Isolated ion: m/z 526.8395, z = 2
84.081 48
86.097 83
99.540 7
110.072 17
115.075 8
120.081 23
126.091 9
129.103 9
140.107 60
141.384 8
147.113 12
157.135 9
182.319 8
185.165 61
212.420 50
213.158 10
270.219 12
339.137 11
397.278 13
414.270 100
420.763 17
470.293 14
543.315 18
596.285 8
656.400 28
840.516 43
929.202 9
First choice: LVK[+56.0262]LEPGLK (prob. 0.90)
Elemental formula: C50H89N11O13 | Explained intensity: 66% | From protein: Hydroxyacylglutathione hydrolase, mitochondrial (Hagh, Q99KB8) | Location: 115-123 | Protein's organism: Mus musculus
Fragment matches: y1 147.113, y4 414.270, y5 543.315, y6 656.400, y7 840.516, y7(2+) 420.763, y8(2+) 470.293, b2 213.158, b3 397.278, y1-H2O 129.103, a2 185.165, imm. K-NH3 84.081, imm. L/I 86.097

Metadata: Species of origin: Mus musculus. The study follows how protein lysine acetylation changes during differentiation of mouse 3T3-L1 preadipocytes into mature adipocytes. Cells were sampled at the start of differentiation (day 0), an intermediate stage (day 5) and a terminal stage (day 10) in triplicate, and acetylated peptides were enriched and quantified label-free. Recorded for this sample: strain: 3T3-L1; material: differentiating adipocyte cells; extract: acetyl-lysine peptide immunoaffinity enrichment. Proteins were subjected to digestion with trypsin. Instrument of acquisition: Q Exactive HF.